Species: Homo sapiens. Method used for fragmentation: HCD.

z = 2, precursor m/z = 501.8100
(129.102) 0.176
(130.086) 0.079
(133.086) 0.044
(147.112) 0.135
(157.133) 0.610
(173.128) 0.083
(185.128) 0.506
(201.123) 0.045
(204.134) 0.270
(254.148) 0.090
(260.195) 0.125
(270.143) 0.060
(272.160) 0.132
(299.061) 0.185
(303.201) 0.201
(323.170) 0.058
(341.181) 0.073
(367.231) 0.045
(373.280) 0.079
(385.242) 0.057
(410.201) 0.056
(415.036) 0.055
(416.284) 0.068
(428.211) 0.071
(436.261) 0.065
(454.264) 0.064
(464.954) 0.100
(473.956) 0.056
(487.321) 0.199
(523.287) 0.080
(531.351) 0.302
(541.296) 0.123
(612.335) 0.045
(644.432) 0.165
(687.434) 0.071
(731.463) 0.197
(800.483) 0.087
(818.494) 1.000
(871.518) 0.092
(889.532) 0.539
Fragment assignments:
y(1): 147.112
y(2): 260.195
y(3): 373.280
y(5): 531.351
y(6): 644.432
y(7): 731.463
y(8): 818.494
y(9): 889.532
b(2): 185.128
b(3): 272.160
y(1)-H2O: 129.102
y(1)-NH3: 130.086
y(8)-H2O: 800.483
y(9)-H2O: 871.518
y(9)-H2O^2: 436.261
b(3)-H2O: 254.148
b(4)-H2O: 341.181
b(5)-H2O: 454.264
b(7)-H2O: 612.335
a(2): 157.133
int(SI-CO): 173.128
int(SI): 201.123
int(IGTI): 385.242
Proposed sequence: IASSIGTILK [confident, 99%]
Modifications: none
Monoisotopic mass: 1001.6121 Da
Error: -6.6 ppm
Explained intensity: 73%
Measured neutral mass: 1001.605 Da
Order not shown by the fragments: G6-T7